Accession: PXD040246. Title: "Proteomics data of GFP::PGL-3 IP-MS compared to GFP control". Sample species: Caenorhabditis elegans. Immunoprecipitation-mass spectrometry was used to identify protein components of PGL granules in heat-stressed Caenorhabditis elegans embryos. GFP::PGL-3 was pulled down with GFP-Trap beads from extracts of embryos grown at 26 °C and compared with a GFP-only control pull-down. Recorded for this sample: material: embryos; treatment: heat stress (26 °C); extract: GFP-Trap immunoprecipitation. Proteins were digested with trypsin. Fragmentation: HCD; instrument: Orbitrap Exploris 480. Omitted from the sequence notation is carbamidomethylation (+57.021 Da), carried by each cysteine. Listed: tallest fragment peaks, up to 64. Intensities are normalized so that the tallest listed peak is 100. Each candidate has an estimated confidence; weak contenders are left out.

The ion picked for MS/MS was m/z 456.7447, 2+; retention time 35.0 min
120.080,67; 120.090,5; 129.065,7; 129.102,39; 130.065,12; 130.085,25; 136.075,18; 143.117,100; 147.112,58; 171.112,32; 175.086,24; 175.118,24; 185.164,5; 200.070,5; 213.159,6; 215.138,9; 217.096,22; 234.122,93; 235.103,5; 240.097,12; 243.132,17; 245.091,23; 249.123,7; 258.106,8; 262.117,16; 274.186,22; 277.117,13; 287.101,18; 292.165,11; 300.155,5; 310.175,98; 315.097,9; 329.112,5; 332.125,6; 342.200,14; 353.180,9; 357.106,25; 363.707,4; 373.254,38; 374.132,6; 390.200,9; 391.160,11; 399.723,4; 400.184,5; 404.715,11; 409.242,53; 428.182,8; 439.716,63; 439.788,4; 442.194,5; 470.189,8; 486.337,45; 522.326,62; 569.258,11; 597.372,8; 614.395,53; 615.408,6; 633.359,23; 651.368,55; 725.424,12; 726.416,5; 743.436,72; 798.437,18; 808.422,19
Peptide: NFEIVYK (firm, 99%)
Theoretical neutral mass: 911.4753 Da | Error: -0.5 ppm | Explained intensity: 51% | Cleavages seen: 6 of 6 | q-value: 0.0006 | Observed mass: 911.475 Da
Peak labels:
| m/z | ion |
|---|---|
| 147.112 | y(1) |
| 310.175 | y(2) |
| 409.242 | y(3) |
| 522.326 | y(4) |
| 651.368 | y(5) |
| 798.437 | y(6) |
| 399.723 | y(6)^2 |
| 262.117 | b(2) |
| 391.160 | b(3) |
| 129.102 | y(1)-H2O |
| 130.085 | y(1)-NH3 |
| 292.165 | y(2)-H2O |
| 633.359 | y(5)-H2O |
| 245.091 | b(2)-NH3 |
| 374.132 | b(3)-NH3 |
| 234.122 | a(2) |
| 185.164 | int. IV-CO |
| 213.159 | int. IV |
| 215.138 | int. EI-CO |
| 243.132 | int. EI |
| 249.123 | int. FE-CO |
| 277.117 | int. FE |
| 342.200 | int. EIV |
| 390.200 | int. FEI |
| 120.080 | immonium F |
| 136.075 | immonium Y |